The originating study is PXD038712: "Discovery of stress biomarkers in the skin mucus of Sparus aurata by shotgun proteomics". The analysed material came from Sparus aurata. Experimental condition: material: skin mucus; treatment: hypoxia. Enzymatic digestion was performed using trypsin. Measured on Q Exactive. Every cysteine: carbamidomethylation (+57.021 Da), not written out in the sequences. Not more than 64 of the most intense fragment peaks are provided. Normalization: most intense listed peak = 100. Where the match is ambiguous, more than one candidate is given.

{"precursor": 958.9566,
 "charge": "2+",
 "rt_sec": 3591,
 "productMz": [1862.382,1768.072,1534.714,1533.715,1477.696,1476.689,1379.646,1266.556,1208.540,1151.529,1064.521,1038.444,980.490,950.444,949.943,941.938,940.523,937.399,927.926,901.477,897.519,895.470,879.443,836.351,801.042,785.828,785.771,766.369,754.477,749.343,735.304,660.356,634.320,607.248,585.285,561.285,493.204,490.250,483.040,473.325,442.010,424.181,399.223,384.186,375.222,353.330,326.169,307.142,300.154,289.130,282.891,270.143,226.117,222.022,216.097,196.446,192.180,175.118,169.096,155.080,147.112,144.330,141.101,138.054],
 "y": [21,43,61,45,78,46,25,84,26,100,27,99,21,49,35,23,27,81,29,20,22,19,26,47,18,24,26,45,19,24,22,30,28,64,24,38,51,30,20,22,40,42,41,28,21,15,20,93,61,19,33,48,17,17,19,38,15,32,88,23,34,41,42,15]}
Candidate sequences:
1. PATNGPLDLTTTQNGECK [0.99]
Modifications: only the fixed ones; Calculated monoisotopic mass: 1915.8946 Da; Error: +2.1 ppm; Explained intensity: 62%; Bond coverage: 15 of 17; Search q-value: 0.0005; Precursor neutral mass: 1915.899 Da
Identified fragments:
  141.10 a(2)
  147.11 y(1)
  155.08 int GP
  169.10 b(2)
  216.10 int TN
  270.14 b(3)
  289.13 y(2)-H2O
  307.14 y(2)
  326.17 int PLD
  384.19 b(4)
  424.18 b(5)-NH3
  493.20 y(4)
  607.25 y(5)
  634.32 b(7)-NH3
  735.30 y(6)
  749.34 b(8)-NH3
  766.37 b(8)
  836.35 y(7)
  937.40 y(8)
  949.94 precursor-H2O^2
  950.44 precursor-NH3^2
  980.49 b(10)
  1038.44 y(9)
  1064.52 b(11)-NH3
  1151.53 y(10)
  1266.56 y(11)
  1379.65 y(12)
  1476.69 y(13)
  1477.70 y(13)+i
  1533.72 y(14)
  1534.71 y(14)+i